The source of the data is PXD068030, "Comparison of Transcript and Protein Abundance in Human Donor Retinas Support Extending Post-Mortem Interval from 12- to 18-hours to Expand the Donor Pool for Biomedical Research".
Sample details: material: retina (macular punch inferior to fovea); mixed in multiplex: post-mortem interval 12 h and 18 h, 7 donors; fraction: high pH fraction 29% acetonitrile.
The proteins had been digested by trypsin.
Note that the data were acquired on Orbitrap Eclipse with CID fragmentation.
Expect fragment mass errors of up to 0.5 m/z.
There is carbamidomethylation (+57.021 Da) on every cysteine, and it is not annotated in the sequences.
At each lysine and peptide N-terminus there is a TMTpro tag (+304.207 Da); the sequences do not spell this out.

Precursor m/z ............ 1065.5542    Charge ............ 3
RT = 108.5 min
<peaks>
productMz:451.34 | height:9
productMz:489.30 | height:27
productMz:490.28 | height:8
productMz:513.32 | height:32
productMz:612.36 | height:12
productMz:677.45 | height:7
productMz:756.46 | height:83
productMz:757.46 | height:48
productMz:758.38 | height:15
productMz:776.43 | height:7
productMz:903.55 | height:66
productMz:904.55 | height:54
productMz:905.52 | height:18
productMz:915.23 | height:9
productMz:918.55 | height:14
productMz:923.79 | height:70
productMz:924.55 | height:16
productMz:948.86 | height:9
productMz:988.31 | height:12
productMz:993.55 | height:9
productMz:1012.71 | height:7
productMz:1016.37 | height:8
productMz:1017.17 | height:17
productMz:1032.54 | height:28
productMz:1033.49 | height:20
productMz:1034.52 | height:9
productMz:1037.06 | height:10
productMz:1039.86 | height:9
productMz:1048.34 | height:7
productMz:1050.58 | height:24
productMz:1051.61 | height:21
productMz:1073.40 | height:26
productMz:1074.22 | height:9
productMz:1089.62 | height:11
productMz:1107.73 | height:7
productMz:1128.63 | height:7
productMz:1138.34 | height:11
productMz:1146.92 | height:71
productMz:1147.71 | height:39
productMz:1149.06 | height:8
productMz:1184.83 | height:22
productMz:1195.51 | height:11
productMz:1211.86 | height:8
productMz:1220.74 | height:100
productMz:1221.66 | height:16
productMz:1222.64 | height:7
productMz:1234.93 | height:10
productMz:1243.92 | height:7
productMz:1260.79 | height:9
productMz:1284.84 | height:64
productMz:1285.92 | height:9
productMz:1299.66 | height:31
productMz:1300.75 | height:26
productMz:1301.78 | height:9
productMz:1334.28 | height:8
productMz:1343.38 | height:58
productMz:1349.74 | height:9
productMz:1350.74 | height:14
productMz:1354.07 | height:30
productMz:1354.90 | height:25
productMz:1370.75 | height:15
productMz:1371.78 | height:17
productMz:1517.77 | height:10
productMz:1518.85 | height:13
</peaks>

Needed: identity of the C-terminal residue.
Residue: arginine (R).

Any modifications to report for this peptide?
No modification to report.

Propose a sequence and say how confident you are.
INDEQQGPIAFDNVEGLFFPAVSLNR
Chance of being right: 99%

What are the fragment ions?
489.30 -> y4, 756.46 -> y7, 903.55 -> y8, 1050.58 -> y9, 1220.74 -> y11, 1349.74 -> y12, 948.86 -> y17++, 776.43 -> b4, 1032.54 -> b6, 1089.62 -> b7, 1299.66 -> b9, 1370.75 -> b10, 1517.77 -> b11, 923.79 -> b14++, 988.31 -> b15++, 1146.92 -> b18++, 1354.07 -> b22++, 490.28 -> y4 iso1, 757.46 -> y7 iso1, 1033.49 -> b6 iso1, 1221.66 -> y11 iso1, 1300.75 -> b9 iso1

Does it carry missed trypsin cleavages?
None were missed.

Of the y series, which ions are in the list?
y4, y7, y8, y9, y11, y12 and y17.

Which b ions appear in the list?
b4, b6, b7, b9, b10, b11, b14, b15, b18 and b22.